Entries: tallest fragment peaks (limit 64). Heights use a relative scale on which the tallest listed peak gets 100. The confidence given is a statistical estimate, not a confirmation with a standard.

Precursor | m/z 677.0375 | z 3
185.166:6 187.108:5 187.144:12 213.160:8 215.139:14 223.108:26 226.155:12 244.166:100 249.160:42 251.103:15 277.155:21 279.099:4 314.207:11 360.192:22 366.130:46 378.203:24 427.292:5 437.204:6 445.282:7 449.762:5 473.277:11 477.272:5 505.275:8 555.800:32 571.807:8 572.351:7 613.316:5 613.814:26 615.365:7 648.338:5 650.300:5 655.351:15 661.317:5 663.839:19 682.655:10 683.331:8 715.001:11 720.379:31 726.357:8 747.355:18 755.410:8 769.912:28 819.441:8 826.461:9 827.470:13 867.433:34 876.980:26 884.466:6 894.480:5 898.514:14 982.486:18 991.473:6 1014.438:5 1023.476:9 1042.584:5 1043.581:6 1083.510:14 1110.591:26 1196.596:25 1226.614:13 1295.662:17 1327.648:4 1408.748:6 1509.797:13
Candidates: {"LYTLVLTDPDAPSRKDPK": "confident"}
Elemental formula: C91H149N23O29; Share of listed intensity explained: 54%; Cleavages seen: 10 of 17; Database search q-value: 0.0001; Observed mass: 2028.091 Da; Order not fixed by the main ion series: L1-Y2, P9-D10, P12-D16, P17-K18
Ion assignments: 244.166 y2 | 827.470 y7 | 898.514 y8 | 449.762 y8++ | 1110.591 y10 | 555.800 y10++ | 613.316 y11++ | 663.839 y12++ | 720.379 y13++ | 769.912 y14++ | 826.461 y15++ | 876.980 y16++ | 277.155 b2 | 378.203 b3 | 226.155 y2-H2O | 360.192 b3-H2O | 473.277 b4-H2O | 572.351 b5-H2O | 884.466 b16-H2O++ | 249.160 a2 | 185.166 internal LV-CO | 187.144 internal TL-CO | 213.160 internal LV | 215.139 internal TL | 314.207 internal TLV | 427.292 internal TLVL | 477.272 internal YTLV

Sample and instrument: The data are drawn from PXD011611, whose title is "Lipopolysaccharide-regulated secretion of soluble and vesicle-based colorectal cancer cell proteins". The analysed material came from Homo sapiens. Digested with trypsin. Instrument: Q Exactive (fragmentation by HCD).